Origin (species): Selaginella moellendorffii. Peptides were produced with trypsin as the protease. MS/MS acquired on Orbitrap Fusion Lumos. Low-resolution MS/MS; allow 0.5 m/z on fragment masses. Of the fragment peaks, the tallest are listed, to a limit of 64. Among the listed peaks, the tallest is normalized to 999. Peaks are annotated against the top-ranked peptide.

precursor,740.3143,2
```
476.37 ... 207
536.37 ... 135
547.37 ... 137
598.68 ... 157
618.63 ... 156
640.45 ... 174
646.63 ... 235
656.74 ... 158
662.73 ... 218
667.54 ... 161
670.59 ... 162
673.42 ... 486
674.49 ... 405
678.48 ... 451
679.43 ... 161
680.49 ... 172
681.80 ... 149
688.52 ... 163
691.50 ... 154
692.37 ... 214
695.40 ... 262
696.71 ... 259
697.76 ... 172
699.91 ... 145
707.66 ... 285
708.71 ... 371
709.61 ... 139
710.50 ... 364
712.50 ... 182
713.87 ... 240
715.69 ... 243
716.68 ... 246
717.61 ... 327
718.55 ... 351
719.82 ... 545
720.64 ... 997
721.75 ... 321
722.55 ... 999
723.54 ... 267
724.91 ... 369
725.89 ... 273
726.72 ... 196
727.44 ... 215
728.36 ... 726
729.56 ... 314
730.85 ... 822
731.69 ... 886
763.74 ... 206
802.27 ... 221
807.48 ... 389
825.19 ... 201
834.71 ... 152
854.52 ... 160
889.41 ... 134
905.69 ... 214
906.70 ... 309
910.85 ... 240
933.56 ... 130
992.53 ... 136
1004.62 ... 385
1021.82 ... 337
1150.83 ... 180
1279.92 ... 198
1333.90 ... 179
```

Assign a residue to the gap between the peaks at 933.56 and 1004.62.
Between the peaks lies a gap of 71.06, matching alanine (A), for which the residue mass is 71.04.

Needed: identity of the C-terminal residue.
Lysine (K).

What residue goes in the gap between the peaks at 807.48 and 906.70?
The distance between the peaks is 99.22, which fits the residue mass of valine (V), 99.07.

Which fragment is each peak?
476.37: y4, 547.37: y5 +A, 678.48: y6 +M, 807.48: y7 +E, 906.70: y8 +V, 1021.82: y9 +D, 1150.83: y10 +E, 1279.92: y11 +E, 640.45: y11^2+, 673.42: b6, 933.56: b8 +EM, 1004.62: b9 +A, 731.69: prec-18^2+, 679.43: y6 isotope

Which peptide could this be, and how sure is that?
AEEEDVEMAEEAK (prob. 0.99)

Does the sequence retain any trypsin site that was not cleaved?
No site was missed.

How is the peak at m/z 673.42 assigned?
That peak, m/z 673.42, is b6: the first 6 residues (AEEEDV), charge 1+.

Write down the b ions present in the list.
b6, b8 and b9.